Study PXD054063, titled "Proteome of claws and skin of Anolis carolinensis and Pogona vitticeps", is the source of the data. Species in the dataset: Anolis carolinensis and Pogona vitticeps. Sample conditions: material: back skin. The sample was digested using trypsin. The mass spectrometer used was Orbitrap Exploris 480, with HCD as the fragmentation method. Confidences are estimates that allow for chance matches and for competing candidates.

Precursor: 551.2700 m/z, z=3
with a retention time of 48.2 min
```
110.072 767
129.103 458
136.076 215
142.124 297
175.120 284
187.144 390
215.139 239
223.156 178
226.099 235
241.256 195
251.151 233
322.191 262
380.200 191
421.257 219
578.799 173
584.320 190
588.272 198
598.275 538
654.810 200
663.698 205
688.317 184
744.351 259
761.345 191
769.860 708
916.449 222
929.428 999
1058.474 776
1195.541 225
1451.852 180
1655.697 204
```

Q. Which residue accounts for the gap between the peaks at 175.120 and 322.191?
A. Spacing 147.071 -> phenylalanine (F), residue mass 147.068.

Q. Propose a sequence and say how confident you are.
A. ITELHEGQC[Carbamidomethyl]YVFR, firm, 99%

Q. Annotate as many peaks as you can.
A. y1+ 175.120, y2+ 322.191, y3+ 421.257, y4+ 584.320, y5+ 744.351, y7+ 929.428, y8+ 1058.474, y9+ 1195.541, y9++ 598.275, y10++ 654.810, y12++ 769.860, b2+ 215.139, y12-NH3++ 761.345, a2+ 187.144, internal LH-CO 223.156, internal LH 251.151, imm H 110.072, imm Y 136.076